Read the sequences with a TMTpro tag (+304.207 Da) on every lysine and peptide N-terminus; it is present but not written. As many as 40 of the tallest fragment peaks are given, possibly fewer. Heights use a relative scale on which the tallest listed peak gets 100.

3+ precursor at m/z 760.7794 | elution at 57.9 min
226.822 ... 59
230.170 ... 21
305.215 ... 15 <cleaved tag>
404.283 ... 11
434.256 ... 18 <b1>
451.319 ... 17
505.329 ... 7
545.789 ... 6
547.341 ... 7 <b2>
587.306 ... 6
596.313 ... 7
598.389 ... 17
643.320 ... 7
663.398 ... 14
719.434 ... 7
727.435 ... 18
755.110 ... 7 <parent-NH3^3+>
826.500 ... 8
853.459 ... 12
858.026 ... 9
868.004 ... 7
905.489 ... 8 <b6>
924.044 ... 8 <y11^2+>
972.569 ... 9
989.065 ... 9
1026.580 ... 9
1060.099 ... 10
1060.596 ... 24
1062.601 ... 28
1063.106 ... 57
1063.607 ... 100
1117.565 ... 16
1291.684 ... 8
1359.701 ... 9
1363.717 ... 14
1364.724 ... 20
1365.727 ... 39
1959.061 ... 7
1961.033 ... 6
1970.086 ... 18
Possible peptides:
#1 ELGATEVKKTEY (prob. 90%)
Formula: C84[13C]21H173N17[15N]6O31
Mass error: -1.3 ppm
Share of listed intensity explained: 9%
Cleavages seen: 3 of 11
From protein: Iron ABC transporter (Bd1610, Q6MML7)
Position in protein: 163-174
Organism: Bdellovibrio bacteriovorus

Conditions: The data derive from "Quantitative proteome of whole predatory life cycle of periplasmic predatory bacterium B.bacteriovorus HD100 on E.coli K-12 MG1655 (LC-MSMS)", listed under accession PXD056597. The material is from Bdellovibrio bacteriovorus HD100. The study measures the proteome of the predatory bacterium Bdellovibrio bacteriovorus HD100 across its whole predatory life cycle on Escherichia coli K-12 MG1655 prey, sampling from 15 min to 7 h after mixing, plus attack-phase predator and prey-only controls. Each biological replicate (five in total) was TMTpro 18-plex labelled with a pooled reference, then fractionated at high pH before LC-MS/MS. Conditions of this sample: strain: HD100 and K-12 MG1655; material: cell pellet; genotype: wild type; medium: Ca/HEPES buffer. The peptides result from digestion with trypsin. Acquired on Orbitrap Fusion Lumos.